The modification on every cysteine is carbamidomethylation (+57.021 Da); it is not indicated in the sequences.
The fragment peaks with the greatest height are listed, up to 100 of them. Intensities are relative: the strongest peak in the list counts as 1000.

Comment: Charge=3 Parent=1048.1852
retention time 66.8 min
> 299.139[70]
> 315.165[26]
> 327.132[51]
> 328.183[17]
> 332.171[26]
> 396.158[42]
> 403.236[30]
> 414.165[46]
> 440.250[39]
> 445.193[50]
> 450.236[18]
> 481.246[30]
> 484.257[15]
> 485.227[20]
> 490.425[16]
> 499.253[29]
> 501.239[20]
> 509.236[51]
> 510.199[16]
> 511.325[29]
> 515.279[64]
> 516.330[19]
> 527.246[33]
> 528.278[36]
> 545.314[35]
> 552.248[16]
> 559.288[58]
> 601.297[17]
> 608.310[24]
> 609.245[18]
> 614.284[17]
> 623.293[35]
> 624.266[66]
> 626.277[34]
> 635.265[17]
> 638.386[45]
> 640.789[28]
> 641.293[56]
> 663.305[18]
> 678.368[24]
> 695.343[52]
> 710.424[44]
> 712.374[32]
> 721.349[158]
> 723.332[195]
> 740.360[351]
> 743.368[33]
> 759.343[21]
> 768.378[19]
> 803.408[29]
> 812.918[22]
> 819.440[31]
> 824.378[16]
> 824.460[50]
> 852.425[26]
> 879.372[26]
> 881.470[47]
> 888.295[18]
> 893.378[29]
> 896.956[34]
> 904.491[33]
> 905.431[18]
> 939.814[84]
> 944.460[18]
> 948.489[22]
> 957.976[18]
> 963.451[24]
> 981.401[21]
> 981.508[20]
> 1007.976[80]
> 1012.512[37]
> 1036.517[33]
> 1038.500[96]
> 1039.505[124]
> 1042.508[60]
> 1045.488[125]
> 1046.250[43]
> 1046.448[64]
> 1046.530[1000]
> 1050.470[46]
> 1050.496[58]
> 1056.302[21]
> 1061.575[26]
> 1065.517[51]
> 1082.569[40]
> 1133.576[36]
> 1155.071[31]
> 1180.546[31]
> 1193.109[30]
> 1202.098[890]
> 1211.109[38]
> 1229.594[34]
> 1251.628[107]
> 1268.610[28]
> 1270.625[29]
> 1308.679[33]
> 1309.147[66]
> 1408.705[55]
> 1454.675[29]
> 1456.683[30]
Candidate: YYSLNVPLDDGIDDESYHLLFKPIMGK (confidence 90%)
PTMs: none
Bond coverage: 9 of 26
Observed mass: 3141.534 Da
Annotated peaks: 299.139 is a(2) | 315.165 is SLN internal | 327.132 is b(2) | 396.158 is b(3)-18 | 414.165 is b(3) | 499.253 is a(4) | 509.236 is b(4)-18 | 527.246 is b(4) | 528.278 is y(5)-17 | 545.314 is y(5) | 623.293 is b(5)-18 | 624.266 is b(5)-17 | 641.293 is b(5) | 723.332 is b(6)-17 | 740.360 is b(6) | 896.956 is y(15)^2 | 1039.505 is y(18)^2 | 1042.508 is precursor-17^3 | 1065.517 is b(9) | 1180.546 is b(10) | 1193.109 is y(21)-18^2 | 1202.098 is y(21)^2 | 1251.628 is y(22)^2 | 1408.705 is y(25)^2

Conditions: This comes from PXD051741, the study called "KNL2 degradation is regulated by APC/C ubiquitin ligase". Sampled organism(s): Arabidopsis thaliana. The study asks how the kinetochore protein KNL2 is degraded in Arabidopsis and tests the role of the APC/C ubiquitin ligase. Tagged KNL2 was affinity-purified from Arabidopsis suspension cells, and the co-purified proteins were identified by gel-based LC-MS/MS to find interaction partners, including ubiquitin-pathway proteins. Recorded for this sample: extract: IgG bead affinity purification, in-gel tryptic digest. The digest was prepared with trypsin. Source instrument: maXis.